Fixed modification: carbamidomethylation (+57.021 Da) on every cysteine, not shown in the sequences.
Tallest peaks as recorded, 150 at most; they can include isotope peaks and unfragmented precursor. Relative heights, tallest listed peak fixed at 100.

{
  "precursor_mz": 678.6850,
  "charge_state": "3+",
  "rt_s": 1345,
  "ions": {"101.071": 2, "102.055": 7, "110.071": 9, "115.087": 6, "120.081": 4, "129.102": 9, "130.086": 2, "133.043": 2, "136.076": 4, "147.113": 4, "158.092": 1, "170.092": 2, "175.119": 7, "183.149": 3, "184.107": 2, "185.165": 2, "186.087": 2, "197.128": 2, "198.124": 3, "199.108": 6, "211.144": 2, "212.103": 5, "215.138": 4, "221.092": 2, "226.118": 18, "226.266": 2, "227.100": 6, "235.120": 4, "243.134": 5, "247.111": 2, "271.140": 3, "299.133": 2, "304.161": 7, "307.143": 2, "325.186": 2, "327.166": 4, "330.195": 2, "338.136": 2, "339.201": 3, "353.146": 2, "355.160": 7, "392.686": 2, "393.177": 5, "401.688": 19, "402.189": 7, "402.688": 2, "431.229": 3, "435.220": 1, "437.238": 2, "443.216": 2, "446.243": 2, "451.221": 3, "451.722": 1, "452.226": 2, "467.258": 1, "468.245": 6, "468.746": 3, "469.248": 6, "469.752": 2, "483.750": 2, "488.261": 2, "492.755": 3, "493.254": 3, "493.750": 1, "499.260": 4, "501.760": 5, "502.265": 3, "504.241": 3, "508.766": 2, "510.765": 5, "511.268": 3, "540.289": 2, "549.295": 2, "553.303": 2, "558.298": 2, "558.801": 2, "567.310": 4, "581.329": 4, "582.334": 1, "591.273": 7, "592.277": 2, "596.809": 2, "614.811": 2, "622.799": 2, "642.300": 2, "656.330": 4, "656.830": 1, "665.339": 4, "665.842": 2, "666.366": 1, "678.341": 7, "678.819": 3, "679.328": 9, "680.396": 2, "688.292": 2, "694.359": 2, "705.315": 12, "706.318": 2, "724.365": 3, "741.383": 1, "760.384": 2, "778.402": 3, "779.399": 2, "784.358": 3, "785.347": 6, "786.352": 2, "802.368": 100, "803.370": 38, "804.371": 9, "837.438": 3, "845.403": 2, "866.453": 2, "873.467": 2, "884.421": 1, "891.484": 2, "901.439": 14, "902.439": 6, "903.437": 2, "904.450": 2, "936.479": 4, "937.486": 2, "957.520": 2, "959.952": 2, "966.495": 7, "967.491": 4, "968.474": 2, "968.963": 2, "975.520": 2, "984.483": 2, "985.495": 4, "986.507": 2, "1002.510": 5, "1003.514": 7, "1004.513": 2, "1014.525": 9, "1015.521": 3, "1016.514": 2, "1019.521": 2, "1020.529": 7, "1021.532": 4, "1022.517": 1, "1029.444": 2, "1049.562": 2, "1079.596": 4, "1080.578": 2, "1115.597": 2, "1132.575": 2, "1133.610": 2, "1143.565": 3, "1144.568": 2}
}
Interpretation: YK[+162.0528]VPQLEIVPNSAEER (85%)
Modified residues: a hexose on K2 | Calculated monoisotopic mass: 2033.0317 Da | Precursor error: +0.7 ppm | Intensity explained: 63% | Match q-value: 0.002 | From protein: Alpha-S1-casein (CSN1S1, P02662) | Protein positions: 119-134 | Protein's organism: Bos taurus | Observed mass: 2033.033 Da | Residues the ladder does not order: Y1-V3, P4-Q5, A13-E14
Identified fragments: y1 at 175.119, y2 at 304.161, y4 at 504.241, y5 at 591.273, y6 at 705.315, y7 at 802.368, y7 2+ at 401.688, y8 at 901.439, y8 2+ at 451.221, y9 at 1014.525, y10 at 1143.565, y13 2+ at 741.383, b5 at 778.402, b6 at 891.484, b6 2+ at 446.243, b7 at 1020.529, b7 2+ at 510.765, b8 at 1133.610, b8 2+ at 567.310, y1-NH3 at 158.092, y6-NH3 at 688.292, y7-H2O at 784.358, y7-NH3 at 785.347, y7-H2O 2+ at 392.686, y7-NH3 2+ at 393.177, b5-H2O at 760.384, b6-H2O at 873.467, b6-H2O 2+ at 437.238, b7-H2O at 1002.510, b7-H2O 2+ at 501.760, b8-H2O at 1115.597, b8-H2O 2+ at 558.298, int PN-CO at 184.107, int VP at 197.128, int PQ-CO at 198.124, int PN at 212.103, int LE-CO at 215.138, int PQ at 226.118, int LE at 243.134, int PNS at 299.133, int VPQ at 325.186, int PQL at 339.201, int PQLE at 468.245, int PQLEI at 581.329, int PQLEIV at 680.396, immonium Q at 101.071, immonium E at 102.055, immonium Y at 136.076, y7 2+ M+1 at 402.189, y7 2+ M+2 at 402.688, y8 2+ M+1 at 451.722, y8 2+ M+2 at 452.226, b7-H2O 2+ M+1 at 502.265, b7 2+ M+1 at 511.268, b8-H2O 2+ M+1 at 558.801, int PQLEI M+1 at 582.334, y5 M+1 at 592.277, y6 M+1 at 706.318, b5 M+1 at 779.399, y7-NH3 M+1 at 786.352, y7 M+1 at 803.370, y7 M+2 at 804.371, y8 M+1 at 902.439, y8 M+2 at 903.437, y9 M+1 at 1015.521, b7 M+1 at 1021.532, y10 M+1 at 1144.568

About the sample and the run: Sampled organism(s): Homo sapiens. Sample details: material: ancient tooth. The enzyme used for digestion was trypsin. Mass spectrometer: Orbitrap Exploris 480.